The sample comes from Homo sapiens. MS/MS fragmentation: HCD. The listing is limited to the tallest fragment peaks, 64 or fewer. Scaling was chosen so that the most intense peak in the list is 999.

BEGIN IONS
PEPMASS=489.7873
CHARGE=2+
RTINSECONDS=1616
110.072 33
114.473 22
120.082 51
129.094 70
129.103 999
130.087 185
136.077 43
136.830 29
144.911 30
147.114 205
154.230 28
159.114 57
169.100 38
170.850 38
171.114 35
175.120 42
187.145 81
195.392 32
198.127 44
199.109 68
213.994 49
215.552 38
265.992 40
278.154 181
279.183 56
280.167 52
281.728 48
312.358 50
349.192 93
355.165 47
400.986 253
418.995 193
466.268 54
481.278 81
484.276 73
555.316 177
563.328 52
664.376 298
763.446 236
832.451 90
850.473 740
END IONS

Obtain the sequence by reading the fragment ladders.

Precursor m/z = 489.7873, charge = 2+, neutral mass = 977.560 Da.

y ladder, starting at 19.018 for water plus a proton, read from the C-terminus:
y1 147.114: +128.096 = K
y2 278.154: +131.040 = M
y3 349.192: +71.038 = A
y5 563.328: +214.136 = a gap, perhaps L/I + T
y6 664.376: +101.048 = T
y7 763.446: +99.070 = V
y8 850.473: +87.027 = S
The whole peptide (MH+) lies 128.09 above the last y ion, matching K

Reading, N- to C-terminus: KSVT[214.136 Da]AMK (unresolved stretches are given as masses).

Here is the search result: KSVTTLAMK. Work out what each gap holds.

214.136 = TL (calculated 214.132)
Total: 977.558 Da calculated, 977.560 Da from the precursor.

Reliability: 0.99
Fragment matches:
129.103,y1-H2O
130.087,y1-NH3
147.114,y1
198.127,b2-H2O
199.109,b2-NH3
278.154,y2
349.192,y3
481.278,precursor-NH3 2+
563.328,y5
664.376,y6
763.446,y7
832.451,b8
850.473,y8